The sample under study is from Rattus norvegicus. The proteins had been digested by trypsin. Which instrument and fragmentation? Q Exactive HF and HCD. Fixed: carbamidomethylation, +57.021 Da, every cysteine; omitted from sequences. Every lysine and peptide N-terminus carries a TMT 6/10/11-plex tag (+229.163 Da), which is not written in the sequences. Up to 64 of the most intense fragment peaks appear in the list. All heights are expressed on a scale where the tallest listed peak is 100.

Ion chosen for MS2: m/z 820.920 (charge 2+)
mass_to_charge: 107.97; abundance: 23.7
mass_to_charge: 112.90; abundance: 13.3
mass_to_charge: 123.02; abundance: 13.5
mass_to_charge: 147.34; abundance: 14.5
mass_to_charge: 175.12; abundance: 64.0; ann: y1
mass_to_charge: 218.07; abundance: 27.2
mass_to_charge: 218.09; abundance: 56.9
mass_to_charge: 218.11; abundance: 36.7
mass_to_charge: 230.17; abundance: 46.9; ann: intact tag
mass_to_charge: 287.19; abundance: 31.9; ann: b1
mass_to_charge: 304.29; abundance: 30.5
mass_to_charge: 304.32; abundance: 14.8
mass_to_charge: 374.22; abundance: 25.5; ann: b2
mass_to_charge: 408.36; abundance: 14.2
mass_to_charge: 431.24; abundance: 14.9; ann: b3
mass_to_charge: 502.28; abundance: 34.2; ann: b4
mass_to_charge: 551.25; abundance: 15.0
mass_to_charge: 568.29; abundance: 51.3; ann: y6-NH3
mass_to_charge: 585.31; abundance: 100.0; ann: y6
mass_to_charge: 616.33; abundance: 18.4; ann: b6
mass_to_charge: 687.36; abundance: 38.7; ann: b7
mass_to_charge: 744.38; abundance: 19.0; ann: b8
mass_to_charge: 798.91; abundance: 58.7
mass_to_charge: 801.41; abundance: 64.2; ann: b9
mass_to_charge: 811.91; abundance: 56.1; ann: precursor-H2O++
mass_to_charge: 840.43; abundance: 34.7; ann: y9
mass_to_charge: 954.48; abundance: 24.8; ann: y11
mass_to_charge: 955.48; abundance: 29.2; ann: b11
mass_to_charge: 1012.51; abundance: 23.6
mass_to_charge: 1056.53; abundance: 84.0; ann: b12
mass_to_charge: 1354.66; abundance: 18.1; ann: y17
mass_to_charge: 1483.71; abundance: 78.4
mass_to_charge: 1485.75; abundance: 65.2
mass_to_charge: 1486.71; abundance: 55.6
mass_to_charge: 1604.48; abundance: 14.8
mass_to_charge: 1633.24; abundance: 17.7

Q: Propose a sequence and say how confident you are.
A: GSGAGGAGGPGTPGGAQR (99%)

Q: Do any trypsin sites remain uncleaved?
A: The peptide contains none.

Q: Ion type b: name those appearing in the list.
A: b1, b2, b3, b4, b6, b7, b8, b9, b11 and b12.